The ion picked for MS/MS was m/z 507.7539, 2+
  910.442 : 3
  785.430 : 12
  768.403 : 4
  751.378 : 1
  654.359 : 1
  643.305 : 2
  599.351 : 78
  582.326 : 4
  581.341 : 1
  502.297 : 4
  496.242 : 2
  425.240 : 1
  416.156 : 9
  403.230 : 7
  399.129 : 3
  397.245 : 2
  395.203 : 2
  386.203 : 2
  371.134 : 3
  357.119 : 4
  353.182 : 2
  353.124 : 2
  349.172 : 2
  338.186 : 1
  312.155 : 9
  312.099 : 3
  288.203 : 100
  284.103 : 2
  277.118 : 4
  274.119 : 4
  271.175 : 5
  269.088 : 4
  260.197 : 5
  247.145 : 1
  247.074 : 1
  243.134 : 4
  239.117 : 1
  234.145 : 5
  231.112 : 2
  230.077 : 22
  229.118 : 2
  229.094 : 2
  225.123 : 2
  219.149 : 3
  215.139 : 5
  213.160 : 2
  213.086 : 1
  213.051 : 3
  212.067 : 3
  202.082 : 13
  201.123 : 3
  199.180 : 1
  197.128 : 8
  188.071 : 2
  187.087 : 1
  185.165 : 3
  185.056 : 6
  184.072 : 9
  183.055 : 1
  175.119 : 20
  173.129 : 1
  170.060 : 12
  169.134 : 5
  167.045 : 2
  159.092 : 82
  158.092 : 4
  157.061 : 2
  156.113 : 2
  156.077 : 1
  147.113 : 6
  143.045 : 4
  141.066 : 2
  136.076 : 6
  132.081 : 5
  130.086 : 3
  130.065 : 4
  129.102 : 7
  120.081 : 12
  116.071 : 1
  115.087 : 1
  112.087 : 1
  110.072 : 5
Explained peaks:
- 175.119: y1
- 288.203: y2
- 403.230: y3
- 502.297: y4
- 599.351: y5
- 785.430: y6
- 230.077: b2
- 416.156: b3
- 158.092: y1-17
- 271.175: y2-17
- 386.203: y3-17
- 581.341: y5-18
- 582.326: y5-17
- 768.403: y6-17
- 212.067: b2-18
- 213.051: b2-17
- 399.129: b3-17
- 202.082: a2
- 169.134: int(PV-28)
- 197.128: int(PV)
- 201.123: int(DI-28)
- 229.118: int(DI)
- 312.155: int(PVD)
- 425.240: int(PVDI)
- 112.087: imm R-17
- 159.092: imm W
Assignment: NDWPVDIR
Match probability: 99%
Competing matches: none in contention
Theoretical neutral mass: 1013.4930 Da; Error: +0.2 ppm; Measured neutral mass: 1013.493 Da; Residues the ladder does not order: N1-D2

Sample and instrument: The study covers Spodoptera frugiperda and Trichoplusia ni. Recorded for this sample: strain: Sf21; material: cells; extract: tryptic peptides, high pH reversed-phase prefractionated; method: MaxQuant Andromeda peak list, HCD FTMS. The enzyme used for digestion was trypsin. Charge deconvolution was applied to those fragments whose charge was readable.